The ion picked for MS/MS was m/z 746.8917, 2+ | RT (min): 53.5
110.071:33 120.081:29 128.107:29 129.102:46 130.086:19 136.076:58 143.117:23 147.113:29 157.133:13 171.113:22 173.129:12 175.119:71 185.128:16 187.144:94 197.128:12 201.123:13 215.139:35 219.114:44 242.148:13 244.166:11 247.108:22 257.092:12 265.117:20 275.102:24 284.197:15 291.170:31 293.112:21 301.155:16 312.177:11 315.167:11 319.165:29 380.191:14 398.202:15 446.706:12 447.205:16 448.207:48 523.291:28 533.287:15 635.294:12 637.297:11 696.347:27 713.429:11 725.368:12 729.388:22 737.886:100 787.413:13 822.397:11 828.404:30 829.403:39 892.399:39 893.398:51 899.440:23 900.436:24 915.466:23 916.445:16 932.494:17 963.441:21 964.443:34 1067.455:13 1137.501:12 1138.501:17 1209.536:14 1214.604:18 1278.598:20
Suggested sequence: [+42.0106]-LYEIGAGTSEVRR [very low, 35%]
Measured neutral mass: 1491.769 Da
Marked peaks:
  175.119 y1
  932.494 y9
  523.291 y10^2
  319.165 b2
  448.207 b3
  915.466 y9-NH3
  301.155 b2-H2O
  829.403 b8-H2O
  916.445 b9-H2O
  128.107 a1
  291.170 a2
  737.886 prec-H2O^2
  242.148 int. IGA
  136.076 immonium Y

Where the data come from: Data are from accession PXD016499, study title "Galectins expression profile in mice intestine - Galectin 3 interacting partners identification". The sample analysed here came from Mus musculus. The sample: strain: C57BL/6; material: jejunum enterocytes. The enzyme used for digestion was trypsin. Fragmentation: HCD.